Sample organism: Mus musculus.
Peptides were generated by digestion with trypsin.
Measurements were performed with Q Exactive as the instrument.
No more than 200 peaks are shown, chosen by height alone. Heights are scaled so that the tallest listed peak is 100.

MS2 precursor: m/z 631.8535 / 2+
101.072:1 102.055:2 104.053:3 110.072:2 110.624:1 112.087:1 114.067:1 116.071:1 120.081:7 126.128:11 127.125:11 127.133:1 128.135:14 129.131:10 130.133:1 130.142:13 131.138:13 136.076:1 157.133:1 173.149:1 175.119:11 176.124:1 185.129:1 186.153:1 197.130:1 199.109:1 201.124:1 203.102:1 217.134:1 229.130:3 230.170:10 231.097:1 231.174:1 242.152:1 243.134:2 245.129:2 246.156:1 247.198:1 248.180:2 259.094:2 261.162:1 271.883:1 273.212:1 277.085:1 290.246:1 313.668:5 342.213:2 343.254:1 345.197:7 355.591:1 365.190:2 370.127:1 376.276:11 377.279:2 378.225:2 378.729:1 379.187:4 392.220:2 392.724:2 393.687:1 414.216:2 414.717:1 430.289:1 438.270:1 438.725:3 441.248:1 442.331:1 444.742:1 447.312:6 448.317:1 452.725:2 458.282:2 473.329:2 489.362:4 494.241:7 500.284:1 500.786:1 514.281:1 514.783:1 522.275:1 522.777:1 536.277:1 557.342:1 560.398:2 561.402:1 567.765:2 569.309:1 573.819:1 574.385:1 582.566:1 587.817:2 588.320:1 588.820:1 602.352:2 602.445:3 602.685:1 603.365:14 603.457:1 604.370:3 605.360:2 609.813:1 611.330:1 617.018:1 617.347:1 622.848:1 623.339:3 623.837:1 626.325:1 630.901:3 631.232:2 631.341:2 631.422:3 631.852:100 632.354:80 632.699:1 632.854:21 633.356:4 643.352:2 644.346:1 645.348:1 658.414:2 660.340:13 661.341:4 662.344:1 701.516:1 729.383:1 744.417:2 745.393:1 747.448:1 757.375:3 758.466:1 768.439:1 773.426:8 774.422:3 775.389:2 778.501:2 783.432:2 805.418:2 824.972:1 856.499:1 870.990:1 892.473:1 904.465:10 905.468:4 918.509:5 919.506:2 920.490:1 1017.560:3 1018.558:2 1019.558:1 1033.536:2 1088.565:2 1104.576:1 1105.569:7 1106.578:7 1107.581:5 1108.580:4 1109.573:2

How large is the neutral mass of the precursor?
Using (m/z − 1.00728) × 2, the mass is 1261.692 Da.

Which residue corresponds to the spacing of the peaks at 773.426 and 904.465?
The observed gap, 131.039, agrees with the residue mass of methionine (M), 131.040.

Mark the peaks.
| m/z | ion |
|---|---|
| 175.119 | y1 |
| 246.156 | y2 |
| 603.365 | y5 |
| 805.418 | y7 |
| 918.509 | y8 |
| 345.197 | b1 |
| 458.282 | b2 |
| 660.340 | b4 |
| 773.426 | b5 |
| 904.465 | b6 |
| 229.130 | y2-NH3 |
| 342.213 | y3-NH3 |
| 430.289 | a2 |
| 622.848 | precursor-H2O 2+ |
| 623.339 | precursor-NH3 2+ |
| 631.852 | precursor 2+ |
| 104.053 | Imm-M |
| 112.087 | Imm-R-NH3 |
| 230.170 | intact tag |
| 126.128 | tag reporter |
| 127.125 | tag reporter |
| 127.133 | tag reporter |
| 128.135 | tag reporter |
| 129.131 | tag reporter |
| 130.133 | tag reporter |
| 130.142 | tag reporter |
| 131.138 | tag reporter |
| 176.124 | y1 M+1 |
| 231.174 | intact tag M+1 |
| 604.370 | y5 M+1 |
| 623.837 | precursor-NH3 2+ M+1 |
| 632.354 | precursor 2+ M+1 |
| 632.854 | precursor 2+ M+2 |
| 633.356 | precursor 2+ M+3 |
| 661.341 | b4 M+1 |
| 662.344 | b4 M+2 |
| 774.422 | b5 M+1 |
| 905.468 | b6 M+1 |
| 919.506 | y8 M+1 |

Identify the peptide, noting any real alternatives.
[TMT6plex]-DISDLMLAR
Assignment confidence: 0.99
Close rivals: none

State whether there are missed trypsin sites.
Count: 0.

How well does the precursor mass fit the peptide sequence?
Theoretical m/z 631.8524; mass error +1.7 ppm.

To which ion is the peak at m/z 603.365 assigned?
At m/z 603.365 the ion is y5, which denotes the last 5 residues (LMLAR), charge 1+.